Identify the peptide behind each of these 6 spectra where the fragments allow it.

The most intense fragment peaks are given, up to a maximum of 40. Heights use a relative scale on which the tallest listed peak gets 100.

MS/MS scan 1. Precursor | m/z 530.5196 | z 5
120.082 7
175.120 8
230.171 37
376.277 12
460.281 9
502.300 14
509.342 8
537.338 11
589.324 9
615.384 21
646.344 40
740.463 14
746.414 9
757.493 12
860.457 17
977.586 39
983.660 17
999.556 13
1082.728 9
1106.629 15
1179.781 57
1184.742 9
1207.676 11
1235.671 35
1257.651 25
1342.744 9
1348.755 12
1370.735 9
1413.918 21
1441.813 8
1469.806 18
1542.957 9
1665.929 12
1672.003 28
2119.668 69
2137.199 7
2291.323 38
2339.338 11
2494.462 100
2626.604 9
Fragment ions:
| m/z | ion |
|---|---|
| 376.28 | y1 +K[+229.1629] |
| 757.49 | y4 +PQR |
| 983.66 | y6 +LI |
| 1082.73 | y7 +V |
| 1179.78 | y8 +P |
| 1542.96 | y11 +E[+21.9819]IV |
| 1672.00 | y12 +E |
| 977.59 | b5 |
| 1106.63 | b6 +E |
| 1257.65 | b7 +E[+21.9819] |
| 1370.74 | b8 +I |
| 1469.81 | b9 +V |
| 1665.93 | b11 +PV |
| 740.46 | y4-NH3 |
| 1342.74 | a8 |
| 1441.81 | a9 |
| 120.08 | imm F |
| 230.17 | tag ion |
Matches: {"[+229.1629]-AGK[+229.1629]FDEEIVPVLIPQRK[+229.1629] with a sodium ion in place of a proton (+21.982 Da) (unlocalised)": 0.90}
Neutral mass: 2647.562 Da

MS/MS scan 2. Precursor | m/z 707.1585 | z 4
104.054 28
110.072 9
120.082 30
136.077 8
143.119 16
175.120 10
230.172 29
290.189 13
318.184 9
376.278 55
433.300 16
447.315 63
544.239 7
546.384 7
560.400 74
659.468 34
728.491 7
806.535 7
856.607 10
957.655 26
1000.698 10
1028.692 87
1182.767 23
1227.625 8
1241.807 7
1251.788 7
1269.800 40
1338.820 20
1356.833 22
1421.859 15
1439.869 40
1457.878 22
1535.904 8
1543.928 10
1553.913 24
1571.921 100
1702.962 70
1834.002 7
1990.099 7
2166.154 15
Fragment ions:
| m/z | ion |
|---|---|
| 376.28 | y1 +K[+229.1629] |
| 447.32 | y2 +A |
| 560.40 | y3 +L |
| 659.47 | y4 +V |
| 806.54 | y5 +F |
| 856.61 | b4 |
| 957.66 | b5 +T |
| 1028.69 | b6 +A |
| 1182.77 | b8 +PG |
| 1269.80 | b9 +S |
| 1356.83 | b10 +S |
| 1457.88 | b11 +T |
| 1571.92 | b12 +N |
| 1702.96 | b13 +M |
| 1834.00 | b14 +M |
| 2166.15 | b17 +ANF |
| 1251.79 | b9-H2O |
| 1338.82 | b10-H2O |
| 1439.87 | b11-H2O |
| 1553.91 | b12-H2O |
| 1000.70 | a6 |
| 1241.81 | a9 |
| 1543.93 | a12 |
| 544.24 | internal-PGSSTN |
| 104.05 | imm M |
| 120.08 | imm F |
| 230.17 | tag ion |
Matches: {"[+229.1629]-K[+229.1629]IGVTAPGSSTNMMANFVLAK[+229.1629] selected as M+1": 0.98}
Modifications: a TMT 6/10/11-plex tag on the N-terminus, a TMT 6/10/11-plex tag on K1 and a TMT 6/10/11-plex tag on K21; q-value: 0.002; Neutral mass: 2824.605 Da (M+1 peak)

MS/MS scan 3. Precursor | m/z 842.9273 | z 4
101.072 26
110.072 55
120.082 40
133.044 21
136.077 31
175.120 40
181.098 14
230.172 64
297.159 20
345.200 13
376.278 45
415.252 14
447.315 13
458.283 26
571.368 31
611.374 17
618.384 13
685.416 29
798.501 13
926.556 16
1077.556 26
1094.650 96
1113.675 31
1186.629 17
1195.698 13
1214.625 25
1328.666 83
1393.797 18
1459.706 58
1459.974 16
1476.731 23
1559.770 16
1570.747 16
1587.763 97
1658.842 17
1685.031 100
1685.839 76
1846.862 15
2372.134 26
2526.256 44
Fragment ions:
| m/z | ion |
|---|---|
| 175.12 | y1 +R |
| 685.42 | y5 |
| 798.50 | y6 +I |
| 926.56 | y7 +Q |
| 1094.65 | y9 +PA |
| 1195.70 | y10 +T |
| 1393.80 | y12 +PT |
| 618.38 | b3 +[+229.1629]-FLQ |
| 1077.56 | b7 |
| 1214.63 | b8 +H |
| 1328.67 | b9 +N |
| 1459.71 | b10 +M |
| 1587.76 | b11 +Q |
| 1846.86 | b13 +VC[+57.0215] |
| 1570.75 | b11-NH3 |
| 1186.63 | a8 |
| 1559.77 | a11 |
| 297.16 | internal-PAQ |
| 101.07 | imm Q |
| 110.07 | imm H |
| 120.08 | imm F |
| 133.04 | imm C(cam) |
| 230.17 | tag ion |
Matches: {"[+229.1629]-FLQLC[+57.0215]ADHNMQVC[+57.0215]Q[+0.9840]PTTPAQIFHLLR": 0.70, "[+229.1629]-FLQLC[+57.0215]ADHNMQVC[+57.0215]QPTTPAQIFHLLR selected as M+1": 0.15, "another sequence or form": 0.15}
Deamidation and a 13C precursor both add about 1 Da.
Neutral mass: 3367.680 Da

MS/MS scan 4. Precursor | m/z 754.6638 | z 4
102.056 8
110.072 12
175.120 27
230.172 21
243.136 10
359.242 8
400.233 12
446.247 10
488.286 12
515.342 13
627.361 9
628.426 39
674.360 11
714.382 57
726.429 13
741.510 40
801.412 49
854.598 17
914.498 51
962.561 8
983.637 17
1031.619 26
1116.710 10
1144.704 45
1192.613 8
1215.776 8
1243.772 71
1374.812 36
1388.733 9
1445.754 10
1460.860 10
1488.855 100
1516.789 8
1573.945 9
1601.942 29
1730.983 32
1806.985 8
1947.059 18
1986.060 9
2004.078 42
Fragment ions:
| m/z | ion |
|---|---|
| 175.12 | y1 +R |
| 400.23 | y3 +PQ |
| 627.36 | y5 +NL |
| 726.43 | y6 +V |
| 962.56 | y8 +HV |
| 1192.61 | y10 +DD |
| 1388.73 | y12 +PV |
| 1445.75 | y13 +G |
| 1516.79 | y14 +A |
| 515.34 | b3 +[+229.1629]-ITA |
| 628.43 | b4 +L |
| 741.51 | b5 +I |
| 854.60 | b6 +L |
| 983.64 | b7 +E |
| 714.38 | y13-H2O(2+) |
| 102.06 | imm E |
| 110.07 | imm H |
| 230.17 | tag ion |
Matches: {"[+229.1629]-ITALILEIC[+57.0215]GGQAGPVDDHVVNLPQR selected as M+1": 0.99}
Modifications: a TMT 6/10/11-plex tag on the N-terminus and carbamidomethylation on C9; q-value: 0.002; Neutral mass: 3014.626 Da (M+1 peak)

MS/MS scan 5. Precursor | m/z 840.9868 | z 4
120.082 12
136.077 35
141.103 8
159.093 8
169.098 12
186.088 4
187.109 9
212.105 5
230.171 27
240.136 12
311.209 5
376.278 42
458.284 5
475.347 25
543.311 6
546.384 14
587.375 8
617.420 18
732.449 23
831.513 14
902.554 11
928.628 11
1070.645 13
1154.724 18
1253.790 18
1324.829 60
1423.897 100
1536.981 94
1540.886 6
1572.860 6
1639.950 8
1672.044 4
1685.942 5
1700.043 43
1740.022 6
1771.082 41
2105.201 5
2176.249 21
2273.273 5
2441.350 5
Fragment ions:
| m/z | ion |
|---|---|
| 376.28 | y1 +K[+229.1629] |
| 475.35 | y2 +V |
| 546.38 | y3 +A |
| 617.42 | y4 +A |
| 732.45 | y5 +D |
| 831.51 | y6 +V |
| 902.55 | y7 +A |
| 1070.65 | y9 +PA |
| 458.28 | b2 +[+229.1629]-ID |
| 928.63 | b4 +K[+229.1629]L |
| 1154.72 | b6 +PE |
| 1253.79 | b7 +V |
| 1324.83 | b8 +A |
| 1423.90 | b9 +V |
| 1536.98 | b10 +L |
| 1700.04 | b11 +Y |
| 1771.08 | b12 +A |
| 2105.20 | b15 +YGN |
| 2176.25 | b16 +A |
| 2273.27 | b17-NH3 |
| 2441.35 | b19-NH3 |
| 1672.04 | a11 |
| 141.10 | internal-PA-CO |
| 169.10 | internal-PA |
| 186.09 | internal-NA |
| 212.11 | internal-NP |
| 240.14 | internal-PAA |
| 136.08 | imm Y |
| 230.17 | tag ion |
Matches: {"[+229.1629]-IDK[+229.1629]LPEVAVLYAYGNANPAAVDAAVK[+229.1629] selected as M+1": 0.98}
Modifications: a TMT 6/10/11-plex tag on the N-terminus, a TMT 6/10/11-plex tag on K3 and a TMT 6/10/11-plex tag on K26; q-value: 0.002; Neutral mass: 3359.918 Da (M+1 peak)

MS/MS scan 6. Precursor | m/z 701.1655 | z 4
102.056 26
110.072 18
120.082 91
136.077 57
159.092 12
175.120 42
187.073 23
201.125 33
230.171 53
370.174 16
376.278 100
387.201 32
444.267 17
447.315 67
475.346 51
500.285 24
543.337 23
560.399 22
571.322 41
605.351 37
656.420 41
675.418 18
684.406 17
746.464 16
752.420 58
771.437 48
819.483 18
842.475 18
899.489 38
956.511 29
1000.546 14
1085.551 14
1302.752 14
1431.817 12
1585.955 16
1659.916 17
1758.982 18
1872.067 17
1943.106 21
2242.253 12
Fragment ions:
| m/z | ion |
|---|---|
| 376.28 | y1 +K[+229.1629] |
| 447.32 | y2 +A |
| 560.40 | y3 +L |
| 746.46 | y5 +AD |
| 1431.82 | b8 |
| 1659.92 | b10 +NN |
| 1758.98 | b11 +V |
| 1872.07 | b12 +L |
| 1943.11 | b13 +A |
| 2242.25 | b16 +LAD |
| 201.13 | a2 |
| 102.06 | imm E |
| 120.08 | imm F |
| 230.17 | tag ion |
Matches: {"DIEPDK[+229.1629]FK[+229.1629]NNVLALADLAK[+229.1629]": 0.99}
Modifications: a TMT 6/10/11-plex tag on K6, a TMT 6/10/11-plex tag on K8 and a TMT 6/10/11-plex tag on K19; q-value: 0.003; Neutral mass: 2800.633 Da

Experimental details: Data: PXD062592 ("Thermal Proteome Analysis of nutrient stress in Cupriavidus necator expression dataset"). Species of origin: Cupriavidus necator H16. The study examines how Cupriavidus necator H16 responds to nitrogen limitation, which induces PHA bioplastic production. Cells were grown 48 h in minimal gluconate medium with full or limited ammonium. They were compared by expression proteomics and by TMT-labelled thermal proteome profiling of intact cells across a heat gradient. Digestion protease: trypsin. Tandem mass spectra were obtained on Q Exactive. Note that fragments of known charge are reported as if singly charged.